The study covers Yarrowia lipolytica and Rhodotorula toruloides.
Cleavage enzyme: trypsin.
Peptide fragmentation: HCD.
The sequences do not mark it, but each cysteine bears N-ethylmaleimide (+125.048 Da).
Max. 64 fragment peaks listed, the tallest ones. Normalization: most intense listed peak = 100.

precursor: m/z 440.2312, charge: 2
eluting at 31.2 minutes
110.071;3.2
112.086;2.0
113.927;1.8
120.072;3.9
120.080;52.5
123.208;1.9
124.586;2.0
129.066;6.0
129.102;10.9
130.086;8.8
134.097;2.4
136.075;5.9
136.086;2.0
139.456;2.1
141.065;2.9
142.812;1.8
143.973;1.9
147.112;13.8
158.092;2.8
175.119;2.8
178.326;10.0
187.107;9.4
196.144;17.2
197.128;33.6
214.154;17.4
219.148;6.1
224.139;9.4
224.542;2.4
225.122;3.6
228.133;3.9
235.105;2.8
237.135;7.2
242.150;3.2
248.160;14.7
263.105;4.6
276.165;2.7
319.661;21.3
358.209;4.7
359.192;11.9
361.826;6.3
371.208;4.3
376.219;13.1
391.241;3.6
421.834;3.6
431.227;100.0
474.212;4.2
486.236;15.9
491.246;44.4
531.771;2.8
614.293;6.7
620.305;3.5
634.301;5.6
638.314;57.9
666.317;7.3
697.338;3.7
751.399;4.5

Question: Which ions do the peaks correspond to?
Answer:
120.080 → imm. F
129.102 → y1-H2O
130.086 → y1-NH3
147.112 → y1
214.154 → a2
224.139 → b2-H2O
225.122 → b2-NH3
242.150 → b2
248.160 → y2
263.105 → internal FD
319.661 → y5^2
358.209 → y3-H2O
359.192 → y3-NH3
371.208 → b3-H2O
376.219 → y3
431.227 → prec-H2O^2
486.236 → b4-H2O
491.246 → y4
614.293 → b5-H2O
620.305 → y5-H2O
638.314 → y5
751.399 → y6

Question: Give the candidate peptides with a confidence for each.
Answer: QLFDQTK, 99%

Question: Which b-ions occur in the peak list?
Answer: b2.

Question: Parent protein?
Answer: RHTO0S02e13696g1_1 (RHTO0S_02e13696g, A0A061ARJ9, Rhodotorula toruloides), residues 38 to 44 (shared; other genes: 2).

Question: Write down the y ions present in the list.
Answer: y1, y2, y3, y4, y5 and y6.

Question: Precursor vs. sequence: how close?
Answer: From the calculated m/z, 440.2322, an error of -2.2 ppm follows.